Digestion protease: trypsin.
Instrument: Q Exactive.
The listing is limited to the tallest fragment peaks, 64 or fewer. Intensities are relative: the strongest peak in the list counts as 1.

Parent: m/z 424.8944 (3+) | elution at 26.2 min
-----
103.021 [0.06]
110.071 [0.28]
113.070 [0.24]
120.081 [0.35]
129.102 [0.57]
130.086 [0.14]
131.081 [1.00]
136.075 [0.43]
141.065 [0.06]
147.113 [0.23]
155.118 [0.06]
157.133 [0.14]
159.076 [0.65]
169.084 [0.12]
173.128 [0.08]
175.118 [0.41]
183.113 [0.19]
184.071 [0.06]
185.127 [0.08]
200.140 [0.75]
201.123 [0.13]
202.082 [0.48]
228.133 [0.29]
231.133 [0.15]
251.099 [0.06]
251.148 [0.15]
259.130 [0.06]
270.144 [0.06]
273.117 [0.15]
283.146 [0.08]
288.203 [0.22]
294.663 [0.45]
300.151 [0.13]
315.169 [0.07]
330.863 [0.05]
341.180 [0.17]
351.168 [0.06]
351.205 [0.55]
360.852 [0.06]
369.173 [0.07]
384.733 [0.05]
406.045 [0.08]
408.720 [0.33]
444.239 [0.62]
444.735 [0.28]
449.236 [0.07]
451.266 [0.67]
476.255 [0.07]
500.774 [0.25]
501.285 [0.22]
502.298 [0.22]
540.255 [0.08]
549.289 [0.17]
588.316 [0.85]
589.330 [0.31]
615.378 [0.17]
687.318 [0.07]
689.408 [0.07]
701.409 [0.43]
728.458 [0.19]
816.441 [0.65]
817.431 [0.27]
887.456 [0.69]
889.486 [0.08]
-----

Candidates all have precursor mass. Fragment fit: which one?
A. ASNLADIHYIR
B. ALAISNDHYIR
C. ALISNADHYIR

Best fit: A
For the b and y ions, the match counts are 13 for A, 6 for B and 6 for C.

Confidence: 99%
Fragment annotation: imm(H) 110.071 | a2 131.081 | imm(Y) 136.075 | b2-H2O 141.065 | internal LA-CO 157.133 | b2 159.076 | y1 175.118 | internal SN-H2O 184.071 | internal LA 185.127 | internal NL-CO 200.140 | internal SN 202.082 | internal NL 228.133 | internal IH 251.148 | b3 273.117 | y2 288.203 | y4^2+ 294.663 | y5^2+ 351.205 | b4-NH3 369.173 | y6^2+ 408.720 | y7^2+ 444.239 | y3 451.266 | y8^2+ 500.774 | y9-NH3^2+ 549.289 | y4 588.316 | y5 701.409 | y6 816.441